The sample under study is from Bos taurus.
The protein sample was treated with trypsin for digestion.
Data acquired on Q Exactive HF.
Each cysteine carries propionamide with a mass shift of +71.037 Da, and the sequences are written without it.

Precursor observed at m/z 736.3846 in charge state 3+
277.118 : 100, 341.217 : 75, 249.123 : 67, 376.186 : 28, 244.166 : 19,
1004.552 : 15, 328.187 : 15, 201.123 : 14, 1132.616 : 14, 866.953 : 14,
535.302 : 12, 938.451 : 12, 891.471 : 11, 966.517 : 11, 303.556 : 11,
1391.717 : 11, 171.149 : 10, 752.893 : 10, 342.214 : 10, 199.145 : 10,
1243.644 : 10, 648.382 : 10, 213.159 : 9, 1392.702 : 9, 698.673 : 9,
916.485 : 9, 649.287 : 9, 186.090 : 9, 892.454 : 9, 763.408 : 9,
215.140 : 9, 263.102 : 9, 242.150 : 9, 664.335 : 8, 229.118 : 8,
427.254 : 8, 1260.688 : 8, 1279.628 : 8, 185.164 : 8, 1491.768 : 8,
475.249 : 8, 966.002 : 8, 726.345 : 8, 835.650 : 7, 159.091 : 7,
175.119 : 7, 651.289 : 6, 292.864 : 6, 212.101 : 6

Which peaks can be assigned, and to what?
y2+ 244.17
y3+ 341.22
y5+ 535.30
y6+ 648.38
y7+ 763.41
y8+ 891.47
y9+ 1004.55
y10+ 1132.62
y11+ 1260.69
y12+ 1391.72
y13++ 752.89
y15++ 866.95
y16++ 916.49
b2+ 277.12
b3+ 376.19
b4+ 475.25
y11-NH3+ 1243.64
a2+ 249.12
internal VV-CO 171.15
internal VL-CO 185.16
internal VV 199.15
internal EV-CO 201.12
internal VL 213.16
internal EV 229.12
internal QL 242.15
internal EVV 328.19
internal VVLD 427.25

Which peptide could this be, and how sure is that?
FEVVLDLMQQLQDLGHPPK
Posterior probability: 90%

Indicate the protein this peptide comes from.
Peroxisomal biogenesis factor 19 (PEX19, Q3SZD1), residues 248 to 266.